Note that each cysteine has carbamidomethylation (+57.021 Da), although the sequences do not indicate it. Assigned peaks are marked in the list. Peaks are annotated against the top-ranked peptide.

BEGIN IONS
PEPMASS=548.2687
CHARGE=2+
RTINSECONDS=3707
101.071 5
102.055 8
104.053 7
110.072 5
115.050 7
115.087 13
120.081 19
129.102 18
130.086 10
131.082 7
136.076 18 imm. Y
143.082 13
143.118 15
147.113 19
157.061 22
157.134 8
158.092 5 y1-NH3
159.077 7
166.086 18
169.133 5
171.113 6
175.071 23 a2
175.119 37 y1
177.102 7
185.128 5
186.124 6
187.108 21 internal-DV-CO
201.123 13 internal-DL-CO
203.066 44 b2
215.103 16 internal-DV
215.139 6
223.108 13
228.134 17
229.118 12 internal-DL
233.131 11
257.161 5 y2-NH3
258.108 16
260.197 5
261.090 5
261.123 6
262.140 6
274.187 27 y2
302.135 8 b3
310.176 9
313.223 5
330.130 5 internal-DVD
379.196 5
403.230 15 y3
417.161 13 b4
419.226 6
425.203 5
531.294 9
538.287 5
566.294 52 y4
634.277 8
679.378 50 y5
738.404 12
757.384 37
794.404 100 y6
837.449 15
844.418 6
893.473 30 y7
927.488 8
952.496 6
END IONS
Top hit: SDVDLYQ[Deamidated]VR 0.99
Elemental formula: C47H74N12O18; Monoisotopic mass: 1094.5244 Da; Species: Homo sapiens; Observed mass: 1094.523 Da; Order not shown by the fragments: S1-D2

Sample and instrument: The sample is from Homo sapiens. Experimental condition: material: saliva; clinical group: healthy; fraction: 8. Proteins were proteolysed with trypsin. Peptide fragmentation: HCD.